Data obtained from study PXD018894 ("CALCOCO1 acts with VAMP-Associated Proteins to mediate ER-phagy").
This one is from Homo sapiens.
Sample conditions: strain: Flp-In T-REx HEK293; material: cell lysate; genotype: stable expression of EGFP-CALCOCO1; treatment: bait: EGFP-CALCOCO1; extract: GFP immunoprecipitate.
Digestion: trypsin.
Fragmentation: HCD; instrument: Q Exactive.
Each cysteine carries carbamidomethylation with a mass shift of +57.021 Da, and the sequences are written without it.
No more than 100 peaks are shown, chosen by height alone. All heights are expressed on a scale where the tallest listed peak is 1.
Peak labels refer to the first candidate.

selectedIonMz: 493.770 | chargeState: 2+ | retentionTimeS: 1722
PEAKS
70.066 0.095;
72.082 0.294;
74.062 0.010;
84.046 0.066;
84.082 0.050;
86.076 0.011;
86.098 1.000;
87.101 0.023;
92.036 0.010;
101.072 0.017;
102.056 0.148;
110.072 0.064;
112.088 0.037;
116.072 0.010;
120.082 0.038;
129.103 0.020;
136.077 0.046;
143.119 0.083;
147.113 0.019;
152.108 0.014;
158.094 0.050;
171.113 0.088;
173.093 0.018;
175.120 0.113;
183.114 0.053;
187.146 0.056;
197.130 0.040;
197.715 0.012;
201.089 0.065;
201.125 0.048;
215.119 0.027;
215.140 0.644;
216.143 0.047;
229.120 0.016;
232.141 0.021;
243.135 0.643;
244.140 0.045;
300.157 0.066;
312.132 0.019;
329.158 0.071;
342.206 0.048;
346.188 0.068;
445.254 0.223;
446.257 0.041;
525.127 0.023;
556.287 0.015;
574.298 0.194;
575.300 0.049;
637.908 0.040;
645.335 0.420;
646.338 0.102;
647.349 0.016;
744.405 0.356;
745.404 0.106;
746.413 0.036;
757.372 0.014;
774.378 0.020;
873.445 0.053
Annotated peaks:
72.082 → immonium V
84.046 → immonium E-H2O
86.098 → immonium L/I
87.101 → immonium L/I isotope
102.056 → immonium E
112.088 → immonium R-NH3
143.119 → int(VA-CO)
158.094 → y1-NH3+
171.113 → int(VA)
173.093 → int(AE-CO)
175.120 → y1+
201.089 → int(AE)
201.125 → int(EV-CO)
215.140 → a2+
216.143 → a2+ isotope
229.120 → int(EV)
232.141 → y2+
243.135 → b2+
244.140 → b2+ isotope
300.157 → int(EVA)
329.158 → y3-NH3+
342.206 → b3+
346.188 → y3+
445.254 → y4+
446.257 → y4+ isotope
556.287 → y5-H2O+
574.298 → y5+
575.300 → y5+ isotope
645.335 → y6+
646.338 → y6+ isotope
744.405 → y7+
745.404 → y7+ isotope
746.413 → y7+ 2nd isotope
873.445 → y8+
Putative peptide: LEVAEVNGR (99%)
Chemical formula: C41H71N13O15; Calculated mass: 985.5193 Da; Backbone bonds with an ion: 8 of 8; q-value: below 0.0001; Protein: Calcium-binding and coiled-coil domain-containing protein 1 (CALCOCO1, Q9P1Z2); Residues: 385-393; Taxon: Homo sapiens; Measured neutral mass: 985.525 Da